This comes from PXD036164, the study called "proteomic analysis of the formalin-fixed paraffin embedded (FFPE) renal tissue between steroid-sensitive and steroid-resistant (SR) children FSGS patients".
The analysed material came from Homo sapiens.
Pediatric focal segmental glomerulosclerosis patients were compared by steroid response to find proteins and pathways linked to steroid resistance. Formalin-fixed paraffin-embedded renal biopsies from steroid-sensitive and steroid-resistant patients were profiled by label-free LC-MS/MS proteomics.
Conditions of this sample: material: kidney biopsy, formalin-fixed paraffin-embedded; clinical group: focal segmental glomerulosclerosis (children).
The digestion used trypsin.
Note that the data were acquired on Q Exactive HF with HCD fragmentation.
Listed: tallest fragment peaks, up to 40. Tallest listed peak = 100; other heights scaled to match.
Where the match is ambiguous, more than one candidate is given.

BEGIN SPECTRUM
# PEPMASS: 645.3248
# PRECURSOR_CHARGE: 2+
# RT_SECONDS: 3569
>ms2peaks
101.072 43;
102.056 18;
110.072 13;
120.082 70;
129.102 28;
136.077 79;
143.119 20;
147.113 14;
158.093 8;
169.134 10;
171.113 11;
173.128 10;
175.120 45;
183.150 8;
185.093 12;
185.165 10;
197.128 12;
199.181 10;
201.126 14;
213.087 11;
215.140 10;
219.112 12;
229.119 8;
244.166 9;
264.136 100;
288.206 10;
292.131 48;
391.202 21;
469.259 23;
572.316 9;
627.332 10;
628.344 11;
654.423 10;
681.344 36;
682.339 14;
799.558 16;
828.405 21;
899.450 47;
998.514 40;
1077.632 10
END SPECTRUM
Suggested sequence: (+57.02)-AYVAFPDFFR
Probability: 0.65
What each peak is: 101.072 is a1; 120.082 is imm F; 136.077 is imm Y; 143.119 is int(VA-CO); 158.093 is y1-NH3; 171.113 is int(VA); 175.120 is y1; 185.093 is int(PD-CO); 213.087 is int(PD); 219.112 is int(AF); 264.136 is a2; 292.131 is b2; 391.202 is b3; 469.259 is y3; 681.344 is y5; 828.405 is y6; 899.450 is y7; 998.514 is y8